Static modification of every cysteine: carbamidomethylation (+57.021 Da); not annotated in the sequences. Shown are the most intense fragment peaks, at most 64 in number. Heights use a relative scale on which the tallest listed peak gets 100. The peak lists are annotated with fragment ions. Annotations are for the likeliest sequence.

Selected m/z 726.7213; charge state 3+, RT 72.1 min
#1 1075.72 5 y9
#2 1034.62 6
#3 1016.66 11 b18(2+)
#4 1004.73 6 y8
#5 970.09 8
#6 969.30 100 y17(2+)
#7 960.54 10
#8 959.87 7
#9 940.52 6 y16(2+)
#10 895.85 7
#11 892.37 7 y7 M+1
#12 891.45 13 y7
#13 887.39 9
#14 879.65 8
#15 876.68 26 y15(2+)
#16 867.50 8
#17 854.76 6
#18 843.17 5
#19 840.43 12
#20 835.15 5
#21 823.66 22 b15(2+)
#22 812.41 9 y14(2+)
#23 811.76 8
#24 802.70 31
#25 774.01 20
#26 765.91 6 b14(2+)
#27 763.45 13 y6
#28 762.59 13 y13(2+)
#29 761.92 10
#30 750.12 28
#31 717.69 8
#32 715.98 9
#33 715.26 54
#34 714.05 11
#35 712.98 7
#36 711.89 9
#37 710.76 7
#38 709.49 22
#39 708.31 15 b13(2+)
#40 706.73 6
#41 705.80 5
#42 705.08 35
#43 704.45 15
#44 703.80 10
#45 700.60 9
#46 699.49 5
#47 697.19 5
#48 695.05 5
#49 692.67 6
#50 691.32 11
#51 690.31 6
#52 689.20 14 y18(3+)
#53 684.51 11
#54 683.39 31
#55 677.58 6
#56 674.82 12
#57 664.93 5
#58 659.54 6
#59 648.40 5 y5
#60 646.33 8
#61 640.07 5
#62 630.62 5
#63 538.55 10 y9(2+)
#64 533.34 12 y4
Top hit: LQGKEVGVYEALKDDSWLK 0.99
Mods: none; Calculated mass: 2177.1368 Da; Error: +2.4 ppm; Explained intensity: 36%; Organism: Mus musculus; Measured neutral mass: 2177.142 Da; Residues the ladder does not order: G7-E10, S16-L18

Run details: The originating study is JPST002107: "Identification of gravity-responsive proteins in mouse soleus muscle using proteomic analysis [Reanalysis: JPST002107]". The sample was taken from Mus musculus. enzyme=trypsin. The mass spectrometer used was LTQ Orbitrap Elite, with CID as the fragmentation method. Fragment m/z values are accurate only to about 0.5.